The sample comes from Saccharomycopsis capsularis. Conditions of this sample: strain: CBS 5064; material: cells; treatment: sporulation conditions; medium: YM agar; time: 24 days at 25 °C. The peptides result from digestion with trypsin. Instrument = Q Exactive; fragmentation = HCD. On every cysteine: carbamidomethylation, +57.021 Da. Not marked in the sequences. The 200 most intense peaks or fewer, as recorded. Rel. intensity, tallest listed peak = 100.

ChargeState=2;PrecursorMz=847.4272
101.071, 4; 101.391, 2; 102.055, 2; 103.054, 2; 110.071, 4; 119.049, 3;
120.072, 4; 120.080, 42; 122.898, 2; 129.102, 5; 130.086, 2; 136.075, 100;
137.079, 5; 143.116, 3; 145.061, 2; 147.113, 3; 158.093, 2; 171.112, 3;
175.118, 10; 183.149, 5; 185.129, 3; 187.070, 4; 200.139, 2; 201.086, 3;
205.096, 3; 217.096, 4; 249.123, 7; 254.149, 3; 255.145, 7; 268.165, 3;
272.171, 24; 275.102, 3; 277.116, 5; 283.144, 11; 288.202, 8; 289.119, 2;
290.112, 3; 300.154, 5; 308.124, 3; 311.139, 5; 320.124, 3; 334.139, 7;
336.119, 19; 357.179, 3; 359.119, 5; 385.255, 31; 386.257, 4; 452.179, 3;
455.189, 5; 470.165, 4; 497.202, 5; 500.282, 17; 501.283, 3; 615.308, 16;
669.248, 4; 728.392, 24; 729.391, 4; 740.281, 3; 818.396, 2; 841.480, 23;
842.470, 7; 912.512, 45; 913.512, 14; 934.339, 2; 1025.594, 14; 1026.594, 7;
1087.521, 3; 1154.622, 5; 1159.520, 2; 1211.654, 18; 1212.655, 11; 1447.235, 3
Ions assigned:
y1 +R 175.118
y2 +P 272.171
y3 +L 385.255
y4 +D 500.282
y5 +N(+0.98) 615.308
y6 +L 728.392
y7 +L 841.480
y8 +A 912.512
y9 +I 1025.594
y11 +GE 1211.654
b3 +GDY 336.119
b6 +FGE 669.248
y1-17 158.093
y2-17 255.145
a2 145.061
a3 308.124
int(IA) 185.129
int(GE) 187.070
int(FG) 205.096
int(YF-28) 283.144
int(GEI) 300.154
int(YF) 311.139
int(FGE) 334.139
int(YFGE) 497.202
E immonium 102.055
F immonium 120.080
Y immonium 136.075
Y immonium isotope 137.079
y3 isotope 386.257
y4 isotope 501.283
y6 isotope 729.391
y8 isotope 913.512
y9 isotope 1026.594
y11 isotope 1212.655
Candidate peptides:
#1 GDYFGEIALLN(+0.98)DLPR	99%
Mods: deamidation on N11
Molecular formula: C77H116N18O25
Calculated mass: 1692.8359 Da
Mass error: +2.3 ppm
Matched intensity: 79%
Cleavages seen: 11 of 14
Protein match: cAMP-dependent protein kinase regulatory subunit (DASC09_017980, A0AAV5QI04)
Position in protein: 353-367
Measured neutral mass: 1692.840 Da
Stretches of unproven order: G1-Y3, G5-E6